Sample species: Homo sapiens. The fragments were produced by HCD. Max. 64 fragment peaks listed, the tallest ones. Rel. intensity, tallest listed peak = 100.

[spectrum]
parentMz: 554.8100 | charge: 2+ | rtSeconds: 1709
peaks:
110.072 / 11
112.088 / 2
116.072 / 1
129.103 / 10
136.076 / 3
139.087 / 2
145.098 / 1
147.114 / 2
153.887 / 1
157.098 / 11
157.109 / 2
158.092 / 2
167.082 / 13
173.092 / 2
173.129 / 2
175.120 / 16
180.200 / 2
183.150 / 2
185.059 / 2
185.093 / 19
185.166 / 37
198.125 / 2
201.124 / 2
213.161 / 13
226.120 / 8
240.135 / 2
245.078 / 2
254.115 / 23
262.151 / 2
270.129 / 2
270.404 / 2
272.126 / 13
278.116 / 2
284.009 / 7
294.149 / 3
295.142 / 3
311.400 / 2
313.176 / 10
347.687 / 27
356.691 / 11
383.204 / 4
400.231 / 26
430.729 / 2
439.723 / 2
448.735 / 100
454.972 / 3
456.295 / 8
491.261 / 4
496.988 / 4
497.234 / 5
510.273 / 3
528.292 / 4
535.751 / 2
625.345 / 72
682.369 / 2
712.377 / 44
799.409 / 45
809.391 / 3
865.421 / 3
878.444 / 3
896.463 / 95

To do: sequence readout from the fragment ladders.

Given a precursor m/z of 554.8100 and a charge of 2+, the neutral mass equals 1107.605 Da.

y series, read from the C-terminus, beginning at water plus a proton (19.018):
y1 175.120: +156.102 = R
y3 400.231: +225.111 = a gap (could be P + Q, in either order)
y4 528.292: +128.061 = Q
y5 625.345: +97.053 = P
y6 712.377: +87.032 = S
y7 799.409: +87.032 = S
y8 896.463: +97.054 = P
Whole peptide (MH+) minus the last y ion: 212.15 = a gap (could be L/I + V, in either order)

These steps get as far as [212.15]PSSPQ[225.111]R, leaving the gaps open.

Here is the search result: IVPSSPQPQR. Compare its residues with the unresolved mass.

The gap of 212.15 is IV, calculated 212.152.
The gap of 225.111 is PQ, calculated 225.111.
Total: 1107.604 Da calculated, 1107.605 Da from the precursor.

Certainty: 0.99
Peak labels: R-NH3 immonium at 112.088 | int. PS-CO at 157.098 | y1-H2O at 157.109 | y1-NH3 at 158.092 | int. PS-H2O at 167.082 | y1 at 175.120 | int. PS at 185.093 | a2 at 185.166 | int. PQ-CO at 198.125 | b2 at 213.161 | int. PQ at 226.120 | int. PSS-H2O at 254.115 | int. PSS at 272.126 | y5++ at 313.176 | y6-H2O++ at 347.687 | y6++ at 356.691 | y3-NH3 at 383.204 | y3 at 400.231 | y8++ at 448.735 | int. PSSPQ at 497.234 | y4 at 528.292 | y5 at 625.345 | y6 at 712.377 | y7 at 799.409 | y8-H2O at 878.444 | y8 at 896.463